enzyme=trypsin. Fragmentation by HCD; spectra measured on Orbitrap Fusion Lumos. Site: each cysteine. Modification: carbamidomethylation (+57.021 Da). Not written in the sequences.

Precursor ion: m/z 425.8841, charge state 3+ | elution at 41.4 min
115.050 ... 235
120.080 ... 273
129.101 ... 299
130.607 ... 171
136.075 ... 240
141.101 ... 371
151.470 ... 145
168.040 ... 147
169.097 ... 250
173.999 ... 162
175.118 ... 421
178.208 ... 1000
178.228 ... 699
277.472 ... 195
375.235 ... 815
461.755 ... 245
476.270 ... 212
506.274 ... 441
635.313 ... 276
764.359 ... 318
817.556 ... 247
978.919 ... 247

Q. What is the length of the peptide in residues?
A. The peptide has 10 residues.

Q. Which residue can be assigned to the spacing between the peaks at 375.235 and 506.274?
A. The spacing comes out at 131.039. That corresponds to methionine (M), residue mass 131.040.

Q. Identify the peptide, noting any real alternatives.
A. APTK(gg)EEMSLR
Est. probability: 0.99

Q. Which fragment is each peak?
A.
ion	m/z
a2	141.10
b2	169.10
y1	175.12
y3	375.24
y4	506.27
y5	635.31
y6	764.36

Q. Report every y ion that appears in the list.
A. y1, y3, y4, y5 and y6.

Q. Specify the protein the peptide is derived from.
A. Abnormal spindle-like microcephaly-associated protein (ASPM, Q8IZT6), residues 745 to 754.